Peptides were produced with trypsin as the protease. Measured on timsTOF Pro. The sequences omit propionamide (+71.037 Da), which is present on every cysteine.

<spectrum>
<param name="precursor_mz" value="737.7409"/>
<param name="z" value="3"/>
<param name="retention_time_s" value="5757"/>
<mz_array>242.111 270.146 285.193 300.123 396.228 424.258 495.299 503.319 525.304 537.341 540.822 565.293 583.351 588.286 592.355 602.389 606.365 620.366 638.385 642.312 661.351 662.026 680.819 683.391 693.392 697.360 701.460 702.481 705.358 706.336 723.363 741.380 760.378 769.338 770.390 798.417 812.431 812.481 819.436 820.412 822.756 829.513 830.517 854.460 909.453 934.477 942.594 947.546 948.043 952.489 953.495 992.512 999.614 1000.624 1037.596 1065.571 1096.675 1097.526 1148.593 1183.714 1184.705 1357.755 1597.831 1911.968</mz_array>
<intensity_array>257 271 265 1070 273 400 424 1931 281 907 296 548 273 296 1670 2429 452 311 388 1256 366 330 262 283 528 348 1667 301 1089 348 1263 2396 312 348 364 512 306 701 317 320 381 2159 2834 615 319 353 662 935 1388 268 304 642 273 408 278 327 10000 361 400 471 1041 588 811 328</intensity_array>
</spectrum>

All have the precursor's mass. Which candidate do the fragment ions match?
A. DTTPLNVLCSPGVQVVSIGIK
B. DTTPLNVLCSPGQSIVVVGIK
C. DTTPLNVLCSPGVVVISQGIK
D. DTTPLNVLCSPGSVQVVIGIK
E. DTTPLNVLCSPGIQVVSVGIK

E = DTTPLNVLCSPGIQVVSVGIK.

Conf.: near certain, 99%
Peak labels: y(5) 503.319, y(6) 602.389, y(7) 701.460, y(8) 829.513, y(9) 942.594, y(10) 999.614, y(11) 1096.675, y(12) 1183.714, y(12)^2 592.355, y(13) 1357.755, y(18)^2 947.546, b(6) 642.312, b(7) 741.380, b(8) 854.460, y(8)-NH3 812.481, y(12)-H2O^2 583.351, b(3)-H2O 300.123, b(7)-H2O 723.363, b(10)-H2O 1097.526, internal-PGIQ 396.228, internal-PLNV 424.258, internal-PLNVL 537.341, y(18)^2 isotope 948.043